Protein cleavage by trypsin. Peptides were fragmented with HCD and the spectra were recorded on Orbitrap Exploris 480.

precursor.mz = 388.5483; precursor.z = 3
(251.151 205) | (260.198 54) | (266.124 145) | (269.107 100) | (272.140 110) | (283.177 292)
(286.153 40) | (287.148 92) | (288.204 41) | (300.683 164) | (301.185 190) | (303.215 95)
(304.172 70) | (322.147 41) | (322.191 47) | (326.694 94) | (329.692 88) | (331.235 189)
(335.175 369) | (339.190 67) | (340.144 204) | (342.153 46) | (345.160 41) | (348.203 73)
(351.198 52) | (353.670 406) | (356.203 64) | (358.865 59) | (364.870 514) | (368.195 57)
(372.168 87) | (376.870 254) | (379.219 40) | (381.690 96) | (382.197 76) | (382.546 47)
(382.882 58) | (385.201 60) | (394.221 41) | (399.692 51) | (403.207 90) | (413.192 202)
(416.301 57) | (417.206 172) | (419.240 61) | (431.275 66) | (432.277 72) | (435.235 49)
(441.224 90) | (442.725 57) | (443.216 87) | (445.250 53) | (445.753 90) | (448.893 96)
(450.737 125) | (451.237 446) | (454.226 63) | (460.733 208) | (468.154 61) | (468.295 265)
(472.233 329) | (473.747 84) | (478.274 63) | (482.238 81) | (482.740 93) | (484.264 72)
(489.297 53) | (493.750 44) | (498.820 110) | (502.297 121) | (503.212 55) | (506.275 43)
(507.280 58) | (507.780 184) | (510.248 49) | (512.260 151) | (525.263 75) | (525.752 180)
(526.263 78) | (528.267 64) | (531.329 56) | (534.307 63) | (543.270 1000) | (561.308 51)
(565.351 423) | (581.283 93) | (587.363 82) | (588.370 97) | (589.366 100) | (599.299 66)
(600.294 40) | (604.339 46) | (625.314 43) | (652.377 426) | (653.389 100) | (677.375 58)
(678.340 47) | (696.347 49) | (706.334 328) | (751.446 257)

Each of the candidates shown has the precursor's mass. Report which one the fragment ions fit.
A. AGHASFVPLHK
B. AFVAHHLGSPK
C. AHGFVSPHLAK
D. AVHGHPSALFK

Option C: AHGFVSPHLAK.

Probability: 0.99
Peak identities: b3 266.12, y5²⁺ 283.18, y6²⁺ 326.69, y3 331.24, int(PHL) 348.20, y10³⁺ 364.87, precursor-H2O³⁺ 382.55, precursor-H2O³⁺ isotope 382.88, a4 385.20, b4 413.19, b8²⁺ 417.21, int(PHLA) 419.24, int(SPHL) 435.24, int(HGFV) 441.22, y4 468.30, b9²⁺ 473.75, y9²⁺ 478.27, a5 484.26, b5 512.26, y5 565.35, b6-H2O 581.28, b6 599.30, y6 652.38, b7-H2O 678.34, b7 696.35, y7 751.45